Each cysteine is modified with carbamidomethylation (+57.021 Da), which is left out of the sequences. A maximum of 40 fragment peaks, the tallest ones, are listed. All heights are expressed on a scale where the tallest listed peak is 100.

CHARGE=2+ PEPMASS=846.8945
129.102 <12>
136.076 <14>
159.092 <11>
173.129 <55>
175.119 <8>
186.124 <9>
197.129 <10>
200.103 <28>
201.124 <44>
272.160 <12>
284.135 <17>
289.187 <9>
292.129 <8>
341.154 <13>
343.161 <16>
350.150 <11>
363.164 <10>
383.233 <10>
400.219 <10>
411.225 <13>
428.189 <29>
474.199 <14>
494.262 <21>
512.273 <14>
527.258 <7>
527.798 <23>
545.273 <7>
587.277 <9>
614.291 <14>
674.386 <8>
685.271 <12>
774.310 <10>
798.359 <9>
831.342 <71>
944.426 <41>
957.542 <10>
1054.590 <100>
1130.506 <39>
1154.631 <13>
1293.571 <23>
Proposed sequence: SIAQYWLGCSVSGHQ
Certainty: 0.99
Theoretical neutral mass: 1691.7726 Da
Precursor error: +1.1 ppm
Share of listed intensity explained: 59%
Backbone bonds with an ion: 11 of 14
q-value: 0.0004
From protein: Vitronectin (VTN, A0A384CFD0)
Precursor neutral mass: 1691.774 Da
Residues whose order the peaks leave open: S1-I2, G8-C9, H14-Q15
Peak assignments:
284.135,y2 +HQ
341.154,y3 +G
428.189,y4 +S
527.258,y5 +V
614.291,y6 +S
831.342,y8 +GC
944.426,y9 +L
1130.506,y10 +W
1293.571,y11 +Y
201.124,b2 +SI
272.160,b3 +A
400.219,b4 +Q
545.273,b5-H2O
173.129,a2
200.103,internal-AQ
292.129,internal-QY
350.150,internal-YW
363.164,internal-AQY
136.076,imm. Y
159.092,imm. W

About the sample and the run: In terms of species, the sample is from Ursus arctos arctos. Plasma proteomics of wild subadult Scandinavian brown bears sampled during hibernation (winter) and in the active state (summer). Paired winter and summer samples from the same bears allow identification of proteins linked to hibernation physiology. Conditions of this sample: material: blood plasma (EDTA); extract: 50K MWCO filter permeate. Cleaved with trypsin. The peptide ions were fragmented by HCD; the mass spectrometer was Q Exactive HF.